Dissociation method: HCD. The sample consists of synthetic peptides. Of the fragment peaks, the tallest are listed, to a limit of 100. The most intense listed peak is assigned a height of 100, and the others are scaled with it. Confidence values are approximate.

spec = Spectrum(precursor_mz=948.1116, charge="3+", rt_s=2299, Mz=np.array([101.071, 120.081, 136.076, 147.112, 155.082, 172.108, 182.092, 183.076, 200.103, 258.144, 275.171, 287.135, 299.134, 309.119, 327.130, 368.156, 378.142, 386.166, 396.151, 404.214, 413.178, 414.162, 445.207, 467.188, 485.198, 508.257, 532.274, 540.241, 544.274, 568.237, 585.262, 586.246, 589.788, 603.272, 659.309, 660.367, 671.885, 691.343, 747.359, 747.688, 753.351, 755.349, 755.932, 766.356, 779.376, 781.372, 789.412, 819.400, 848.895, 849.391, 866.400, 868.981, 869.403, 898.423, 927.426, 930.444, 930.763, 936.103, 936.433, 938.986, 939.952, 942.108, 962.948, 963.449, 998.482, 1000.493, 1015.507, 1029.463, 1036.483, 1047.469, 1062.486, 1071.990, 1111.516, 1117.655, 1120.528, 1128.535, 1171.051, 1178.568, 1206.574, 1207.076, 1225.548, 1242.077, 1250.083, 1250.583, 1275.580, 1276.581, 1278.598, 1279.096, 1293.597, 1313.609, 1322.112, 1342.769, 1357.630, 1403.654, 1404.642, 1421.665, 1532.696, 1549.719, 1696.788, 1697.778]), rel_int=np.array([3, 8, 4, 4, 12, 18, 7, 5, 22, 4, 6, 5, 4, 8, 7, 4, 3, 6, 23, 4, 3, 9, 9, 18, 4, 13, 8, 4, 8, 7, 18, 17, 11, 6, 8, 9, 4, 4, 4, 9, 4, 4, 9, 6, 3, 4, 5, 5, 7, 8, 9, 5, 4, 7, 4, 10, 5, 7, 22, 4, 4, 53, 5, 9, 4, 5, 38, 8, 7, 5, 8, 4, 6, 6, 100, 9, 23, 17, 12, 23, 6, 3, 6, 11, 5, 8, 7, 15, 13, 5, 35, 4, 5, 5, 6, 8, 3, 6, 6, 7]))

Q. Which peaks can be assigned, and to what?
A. {"a1": 101.071, "Imm-F": 120.081, "Imm-Y": 136.076, "y1": 147.112, "a2": 172.108, "b2-H2O": 182.092, "b2-NH3": 183.076, "b2": 200.103, "y2-NH3": 258.144, "y2": 275.171, "b3": 287.135, "b4-NH3": 327.130, "QEQ-H2O internal": 368.156, "QEQ internal": 386.166, "y3": 404.214, "b5-H2O": 413.178, "b5-NH3": 414.162, "PAFE internal": 445.207, "b6-NH3": 485.198, "y8++": 508.257, "y4": 532.274, "PAFEV internal": 544.274, "b7-H2O": 585.262, "b7-NH3": 586.246, "y9++": 589.788, "b7": 603.272, "y5": 660.367, "PAFEVF internal": 691.343, "b9-H2O": 753.351, "y12-H2O++": 766.356, "y6": 789.412, "y13++": 848.895, "y13++ M+1": 849.391, "y14++": 898.423, "precursor-H2O+++": 942.108, "y15++": 962.948, "y15++ M+1": 963.449, "y8-NH3": 998.482, "y8": 1015.507, "b11-H2O": 1029.463, "y16++": 1036.483, "b11": 1047.469, "y17++": 1071.990, "y18-H2O++": 1111.516, "y18++": 1120.528, "b12-H2O": 1128.535, "y19++": 1171.051, "y9": 1178.568, "y20++": 1206.574, "y20++ M+1": 1207.076, "y21++": 1250.083, "y21++ M+1": 1250.583, "b13-NH3": 1276.581, "y22++": 1278.598, "y22++ M+1": 1279.096, "b13": 1293.597, "y23-NH3++": 1313.609, "y23++": 1322.112, "y24++": 1357.630, "b14-H2O": 1403.654, "b14-NH3": 1404.642, "b14": 1421.665, "b15-NH3": 1532.696, "b15": 1549.719, "y13": 1696.788, "y13 M+1": 1697.778}

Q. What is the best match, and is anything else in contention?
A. QASGSATPAFEVFQQDYPEEKQEQK (prob. 0.99)

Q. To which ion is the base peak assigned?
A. The signal at m/z 1120.528 is annotated y18++: the last 18 residues (PAFEVFQQDYPEEKQEQK), charge 2+.

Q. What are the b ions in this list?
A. b2, b3, b7, b11, b13, b14 and b15.

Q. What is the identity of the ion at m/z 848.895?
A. The peak at m/z 848.895 is assigned to y13++, which represents the last 13 residues (FQQDYPEEKQEQK), charge 2+.